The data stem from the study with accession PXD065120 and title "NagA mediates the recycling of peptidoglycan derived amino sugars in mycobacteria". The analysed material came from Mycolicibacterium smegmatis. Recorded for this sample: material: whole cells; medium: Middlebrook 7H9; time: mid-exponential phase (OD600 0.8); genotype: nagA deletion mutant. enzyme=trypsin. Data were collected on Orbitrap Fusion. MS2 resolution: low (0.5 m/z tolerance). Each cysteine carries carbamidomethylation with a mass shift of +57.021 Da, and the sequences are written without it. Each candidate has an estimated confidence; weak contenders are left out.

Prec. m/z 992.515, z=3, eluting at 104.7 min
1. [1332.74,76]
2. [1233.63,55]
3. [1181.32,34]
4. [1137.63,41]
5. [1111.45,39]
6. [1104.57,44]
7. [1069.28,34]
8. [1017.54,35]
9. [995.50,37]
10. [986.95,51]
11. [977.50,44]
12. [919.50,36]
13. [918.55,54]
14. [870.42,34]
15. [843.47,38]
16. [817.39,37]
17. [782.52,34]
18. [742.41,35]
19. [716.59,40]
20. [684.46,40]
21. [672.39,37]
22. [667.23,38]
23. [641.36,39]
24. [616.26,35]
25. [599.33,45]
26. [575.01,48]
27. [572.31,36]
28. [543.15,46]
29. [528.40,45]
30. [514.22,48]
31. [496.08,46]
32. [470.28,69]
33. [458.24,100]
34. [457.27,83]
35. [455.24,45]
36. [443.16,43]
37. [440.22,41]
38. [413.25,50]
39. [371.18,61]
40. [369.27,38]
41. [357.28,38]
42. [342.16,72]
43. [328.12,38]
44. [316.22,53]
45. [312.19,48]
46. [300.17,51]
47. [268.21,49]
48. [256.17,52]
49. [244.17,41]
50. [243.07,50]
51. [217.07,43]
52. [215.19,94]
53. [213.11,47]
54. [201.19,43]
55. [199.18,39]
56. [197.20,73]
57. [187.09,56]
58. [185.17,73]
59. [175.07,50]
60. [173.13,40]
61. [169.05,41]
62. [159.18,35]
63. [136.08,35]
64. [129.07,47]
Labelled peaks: 197.20 b2-H2O; 215.19 b2; 369.27 b4-H2O; 716.59 b14++; 817.39 y7; 918.55 y8; 919.50 y8 isotope; 1017.54 y9; 1104.57 y10; 1137.63 y21++; 1233.63 y11; 1332.74 y12
Top hit: ITATTDVTDLADVDLVVESVTENAEVKK 90%
Modifications: none | Elemental formula: C127H215N31O50 | Theoretical neutral mass: 2974.5234 Da | Matched intensity: 20% | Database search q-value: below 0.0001 | Protein: 3-hydroxybutyryl-CoA dehydrogenase (MSMEG_4115, A0QZQ9) | Taxon: Mycolicibacterium smegmatis | Residues the ladder does not order: I1-T2, A3-V7, T8-D14, L15-V16, E22-K28